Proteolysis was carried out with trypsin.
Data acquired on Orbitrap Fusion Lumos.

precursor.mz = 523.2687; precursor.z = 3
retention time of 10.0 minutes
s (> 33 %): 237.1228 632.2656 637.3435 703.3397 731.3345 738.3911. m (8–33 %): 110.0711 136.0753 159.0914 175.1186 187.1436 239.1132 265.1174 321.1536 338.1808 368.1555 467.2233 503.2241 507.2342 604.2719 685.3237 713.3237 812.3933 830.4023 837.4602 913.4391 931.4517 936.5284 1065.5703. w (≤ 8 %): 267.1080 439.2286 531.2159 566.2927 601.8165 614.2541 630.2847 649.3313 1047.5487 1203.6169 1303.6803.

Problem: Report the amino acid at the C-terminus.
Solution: R (arginine).

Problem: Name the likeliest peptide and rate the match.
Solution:
- TYTHEVVTLWYR [0.99]

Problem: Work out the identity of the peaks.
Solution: 110.0711 [imm H] | 136.0753 [imm Y] | 159.0914 [imm W] | 175.1186 [y1+] | 237.1228 [a2+] | 239.1132 [internal TH] | 265.1174 [b2+] | 267.1080 [internal HE] | 321.1536 [y2-NH3+] | 338.1808 [y2+] | 368.1555 [internal THE] | 467.2233 [internal THEV] | 503.2241 [b4+] | 507.2342 [y3-NH3+] | 531.2159 [internal YTHE] | 601.8165 [y9++] | 604.2719 [a5+] | 614.2541 [b5-H2O+] | 632.2656 [b5+] | 637.3435 [y4+] | 703.3397 [a6+] | 713.3237 [b6-H2O+] | 731.3345 [b6+] | 738.3911 [y5+] | 812.3933 [b7-H2O+] | 830.4023 [b7+] | 837.4602 [y6+] | 913.4391 [b8-H2O+] | 931.4517 [b8+] | 936.5284 [y7+] | 1065.5703 [y8+] | 1303.6803 [y10+]